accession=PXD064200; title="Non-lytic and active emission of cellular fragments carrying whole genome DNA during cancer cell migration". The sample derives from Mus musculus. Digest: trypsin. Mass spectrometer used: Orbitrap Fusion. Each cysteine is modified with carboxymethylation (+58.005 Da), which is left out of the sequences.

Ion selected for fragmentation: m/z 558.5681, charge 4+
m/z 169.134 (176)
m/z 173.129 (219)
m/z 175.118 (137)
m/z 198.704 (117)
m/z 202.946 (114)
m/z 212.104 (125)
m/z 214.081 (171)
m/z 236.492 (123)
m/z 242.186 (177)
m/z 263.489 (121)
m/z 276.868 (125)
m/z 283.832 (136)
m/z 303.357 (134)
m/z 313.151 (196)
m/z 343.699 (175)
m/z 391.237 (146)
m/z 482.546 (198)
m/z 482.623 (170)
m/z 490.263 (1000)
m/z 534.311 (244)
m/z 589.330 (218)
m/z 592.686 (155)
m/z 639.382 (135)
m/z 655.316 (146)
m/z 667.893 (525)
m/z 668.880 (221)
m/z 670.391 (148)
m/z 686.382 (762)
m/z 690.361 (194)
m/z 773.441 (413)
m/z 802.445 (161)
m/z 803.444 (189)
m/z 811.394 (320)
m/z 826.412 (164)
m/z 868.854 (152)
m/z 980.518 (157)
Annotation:
169.134	b(3)-H2O²⁺
175.118	y(1)
212.104	internal-PN
242.186	b(2)
343.699	y(6)²⁺
490.263	y(4)
534.311	b(10)²⁺
589.330	y(5)
639.382	b(12)²⁺
667.893	b(13)²⁺
686.382	y(6)
773.441	b(15)²⁺
Peptide matches:
  LKITDSGPRVPIGPNPVLSDR [probable]
Calculated mass: 2230.2434 Da
Precursor error: -0.0 ppm
Bond coverage: 8 of 20
Order not shown by the fragments: L1-K2, I3-V10, P11-I12, P14-N15, L18-D20